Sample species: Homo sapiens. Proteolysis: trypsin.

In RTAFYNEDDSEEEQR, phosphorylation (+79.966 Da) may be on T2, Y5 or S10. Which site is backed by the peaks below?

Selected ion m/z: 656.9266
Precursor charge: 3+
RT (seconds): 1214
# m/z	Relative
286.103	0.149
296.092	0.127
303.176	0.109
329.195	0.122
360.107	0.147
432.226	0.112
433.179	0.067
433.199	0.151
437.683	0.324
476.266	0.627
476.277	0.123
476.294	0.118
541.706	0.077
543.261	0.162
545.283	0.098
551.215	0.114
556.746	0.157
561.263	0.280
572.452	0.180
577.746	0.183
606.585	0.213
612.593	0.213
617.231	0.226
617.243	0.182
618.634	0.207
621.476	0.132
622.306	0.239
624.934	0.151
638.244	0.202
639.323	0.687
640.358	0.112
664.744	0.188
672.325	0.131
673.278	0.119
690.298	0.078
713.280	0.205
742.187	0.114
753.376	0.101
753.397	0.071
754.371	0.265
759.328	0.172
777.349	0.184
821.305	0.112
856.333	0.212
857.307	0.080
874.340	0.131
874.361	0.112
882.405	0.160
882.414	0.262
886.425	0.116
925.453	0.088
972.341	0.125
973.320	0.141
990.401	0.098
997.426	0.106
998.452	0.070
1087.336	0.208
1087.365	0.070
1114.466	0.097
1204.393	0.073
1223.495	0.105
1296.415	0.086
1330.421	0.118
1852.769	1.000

The observation of b9++ at 556.746, b5 at 639.323 and b7 at 882.414 is consistent with S10 and inconsistent with Y5. Putting the modification on S10 matches b4 at 476.266, b5 at 639.323 and b7 at 882.414; putting it on T2 does not. The answer is S10, corresponding to RTAFYNEDDS[+79.9663]EEEQR.

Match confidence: 99%
Peak assignments: y2 (303.18); b3 (329.20); internal EDD (360.11); y3 (432.23); b7-NH3++ (433.20); y7-H3PO4++ (437.68); b4 (476.27); y4-H2O (543.26); b9++ (556.75); y4 (561.26); b5-NH3 (622.31); b5 (639.32); y5-NH3 (673.28); y5 (690.30); b6 (753.38); y6-H3PO4 (759.33); y6 (857.31); y7-H3PO4 (874.36); b7 (882.41); y7 (972.34); b8 (997.43); y8 (1087.37); y10 (1330.42)